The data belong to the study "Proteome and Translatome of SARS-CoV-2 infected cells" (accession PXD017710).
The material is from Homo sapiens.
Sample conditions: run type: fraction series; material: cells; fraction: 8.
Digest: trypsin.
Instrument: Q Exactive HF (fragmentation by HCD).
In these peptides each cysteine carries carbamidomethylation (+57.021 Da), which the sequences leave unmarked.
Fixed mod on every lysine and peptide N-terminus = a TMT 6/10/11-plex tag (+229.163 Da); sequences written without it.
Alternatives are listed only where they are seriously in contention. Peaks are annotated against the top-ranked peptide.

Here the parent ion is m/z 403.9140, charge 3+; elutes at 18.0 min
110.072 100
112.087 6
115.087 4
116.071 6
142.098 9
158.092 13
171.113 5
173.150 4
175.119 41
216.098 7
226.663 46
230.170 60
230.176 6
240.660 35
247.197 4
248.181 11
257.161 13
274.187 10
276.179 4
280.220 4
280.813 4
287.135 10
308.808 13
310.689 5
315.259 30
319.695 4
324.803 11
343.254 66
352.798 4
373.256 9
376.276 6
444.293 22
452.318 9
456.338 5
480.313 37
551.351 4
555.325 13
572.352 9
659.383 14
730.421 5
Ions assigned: 110.072 immonium H, 112.087 immonium R-NH3, 158.092 y1-NH3, 171.113 internal AV, 175.119 y1, 216.098 internal SQ, 230.170 cleaved tag, 240.660 b2^2, 257.161 y2-NH3, 274.187 y2, 276.179 b3^2, 287.135 internal ASQ, 310.689 b4-H2O^2, 315.259 a1, 319.695 b4^2, 343.254 b1, 373.256 y3, 444.293 y4, 452.318 a2, 480.313 b2, 551.351 b3, 555.325 y5-NH3, 572.352 y5, 659.383 y6, 730.421 y7
Sequence: IHASQAVVR
How sure: 99%
Modifications: only the fixed ones | Calculated monoisotopic mass: 1208.7192 Da | Bonds covered: 8 of 8 | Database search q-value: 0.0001 | Source protein: Cell adhesion molecule 4 (CADM4, Q8NFZ8) | Protein's organism: Homo sapiens | Order not fixed by the main ion series: none